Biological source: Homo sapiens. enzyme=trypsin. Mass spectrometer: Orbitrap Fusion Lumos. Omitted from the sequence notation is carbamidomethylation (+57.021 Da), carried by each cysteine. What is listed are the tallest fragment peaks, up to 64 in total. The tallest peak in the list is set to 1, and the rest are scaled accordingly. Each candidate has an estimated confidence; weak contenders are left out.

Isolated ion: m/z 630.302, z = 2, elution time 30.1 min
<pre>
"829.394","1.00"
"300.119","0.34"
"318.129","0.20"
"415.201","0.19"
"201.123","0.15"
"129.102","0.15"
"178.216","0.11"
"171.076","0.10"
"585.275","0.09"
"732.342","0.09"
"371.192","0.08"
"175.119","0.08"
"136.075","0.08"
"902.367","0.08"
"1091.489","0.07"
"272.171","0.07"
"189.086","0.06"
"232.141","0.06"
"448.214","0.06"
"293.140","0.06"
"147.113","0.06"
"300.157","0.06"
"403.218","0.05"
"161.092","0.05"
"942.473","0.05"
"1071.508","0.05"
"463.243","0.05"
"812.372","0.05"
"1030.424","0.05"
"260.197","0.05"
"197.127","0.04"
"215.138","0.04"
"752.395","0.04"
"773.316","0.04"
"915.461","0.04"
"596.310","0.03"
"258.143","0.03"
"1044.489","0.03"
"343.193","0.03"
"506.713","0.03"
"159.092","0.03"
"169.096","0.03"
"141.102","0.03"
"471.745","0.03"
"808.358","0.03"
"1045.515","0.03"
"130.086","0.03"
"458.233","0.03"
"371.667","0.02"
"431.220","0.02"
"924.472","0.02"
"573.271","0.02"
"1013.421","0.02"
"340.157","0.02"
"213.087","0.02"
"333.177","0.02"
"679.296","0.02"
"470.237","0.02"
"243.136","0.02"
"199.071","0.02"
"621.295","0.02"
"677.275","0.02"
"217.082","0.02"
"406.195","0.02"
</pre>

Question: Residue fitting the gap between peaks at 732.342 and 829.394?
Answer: Gap 97.052: proline (P), residue mass 97.053.

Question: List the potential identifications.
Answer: TSEIPFHSEGR
Match probability: 0.99

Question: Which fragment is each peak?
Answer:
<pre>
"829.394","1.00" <y7>
"300.119","0.34" <b3-H2O>
"318.129","0.20" <b3>
"415.201","0.19" <y7++>
"201.123","0.15" <?>
"129.102","0.15" <?>
"178.216","0.11" <?>
"171.076","0.10" <b2-H2O>
"585.275","0.09" <y5>
"732.342","0.09" <y6>
"371.192","0.08" <?>
"175.119","0.08" <y1>
"136.075","0.08" <?>
"902.367","0.08" <?>
"1091.489","0.07" <?>
"272.171","0.07" <?>
"189.086","0.06" <b2>
"232.141","0.06" <y2>
"448.214","0.06" <y4>
"293.140","0.06" <y5++>
"147.113","0.06" <?>
"300.157","0.06" <?>
"403.218","0.05" <?>
"161.092","0.05" <a2>
"942.473","0.05" <y8>
"1071.508","0.05" <?>
"463.243","0.05" <?>
"812.372","0.05" <y7-NH3>
"1030.424","0.05" <?>
"260.197","0.05" <?>
"197.127","0.04" <?>
"215.138","0.04" <?>
"752.395","0.04" <?>
"773.316","0.04" <?>
"915.461","0.04" <?>
"596.310","0.03" <?>
"258.143","0.03" <?>
"1044.489","0.03" <?>
"343.193","0.03" <?>
"506.713","0.03" <?>
"159.092","0.03" <?>
"169.096","0.03" <?>
"141.102","0.03" <?>
"471.745","0.03" <y8++>
"808.358","0.03" <?>
"1045.515","0.03" <?>
"130.086","0.03" <?>
"458.233","0.03" <?>
"371.667","0.02" <?>
"431.220","0.02" <?>
"924.472","0.02" <y8-H2O>
"573.271","0.02" <?>
"1013.421","0.02" <?>
"340.157","0.02" <?>
"213.087","0.02" <?>
"333.177","0.02" <?>
"679.296","0.02" <?>
"470.237","0.02" <?>
"243.136","0.02" <?>
"199.071","0.02" <internal SE-H2O>
"621.295","0.02" <precursor-H2O++>
"677.275","0.02" <?>
"217.082","0.02" <internal SE>
"406.195","0.02" <y7-H2O++>
</pre>

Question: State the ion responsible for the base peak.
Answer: mz=829.394; ion=y7; description=the last 7 residues (PFHSEGR), charge 1+

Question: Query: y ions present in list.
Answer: y1, y2, y4, y5, y6, y7 and y8.